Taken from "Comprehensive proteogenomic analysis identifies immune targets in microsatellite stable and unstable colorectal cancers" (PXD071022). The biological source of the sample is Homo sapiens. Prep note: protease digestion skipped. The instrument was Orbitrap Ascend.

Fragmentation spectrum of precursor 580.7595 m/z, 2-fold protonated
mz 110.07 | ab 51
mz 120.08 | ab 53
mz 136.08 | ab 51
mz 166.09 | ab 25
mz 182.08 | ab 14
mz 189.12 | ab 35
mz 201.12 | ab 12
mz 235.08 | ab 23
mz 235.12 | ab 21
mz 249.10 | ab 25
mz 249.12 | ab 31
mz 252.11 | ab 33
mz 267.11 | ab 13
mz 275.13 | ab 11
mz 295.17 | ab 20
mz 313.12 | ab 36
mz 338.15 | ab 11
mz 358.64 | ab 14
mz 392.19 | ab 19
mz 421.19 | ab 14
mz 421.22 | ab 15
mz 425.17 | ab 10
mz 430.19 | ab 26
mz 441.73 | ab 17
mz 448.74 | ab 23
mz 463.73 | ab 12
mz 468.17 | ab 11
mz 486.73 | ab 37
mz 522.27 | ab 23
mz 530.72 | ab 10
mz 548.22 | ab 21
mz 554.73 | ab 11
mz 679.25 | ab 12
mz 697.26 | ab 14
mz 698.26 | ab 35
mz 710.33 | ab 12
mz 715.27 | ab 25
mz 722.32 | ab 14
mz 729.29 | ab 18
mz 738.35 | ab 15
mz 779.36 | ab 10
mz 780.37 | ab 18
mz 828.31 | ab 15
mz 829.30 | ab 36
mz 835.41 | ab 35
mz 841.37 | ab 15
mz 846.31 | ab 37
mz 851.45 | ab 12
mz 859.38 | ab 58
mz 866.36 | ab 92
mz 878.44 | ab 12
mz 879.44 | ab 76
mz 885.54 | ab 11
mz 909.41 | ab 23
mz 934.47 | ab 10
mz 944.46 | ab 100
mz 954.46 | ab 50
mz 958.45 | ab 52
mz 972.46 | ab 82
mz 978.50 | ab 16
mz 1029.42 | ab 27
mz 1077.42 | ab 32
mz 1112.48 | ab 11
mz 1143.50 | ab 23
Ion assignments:
295.17 → y2
909.41 → y7
252.11 → b2
729.29 → b6
866.36 → b7
1029.42 → b8
235.08 → b2-NH3
425.17 → b7-NH3^2
110.07 → H immonium
120.08 → F immonium
136.08 → Y immonium
Peptide call: NHNFTDHYL
Certainty: 95%
Other possibilities: none close
Molecular formula: C52H69N15O16; Calculated mass: 1159.5047 Da; Intensity explained: 23%; Bond coverage: 4 of 8; Protein match: Lon protease homolog 2, peroxisomal (LONP2, Q86WA8); Position in protein: 468-476; Species: Homo sapiens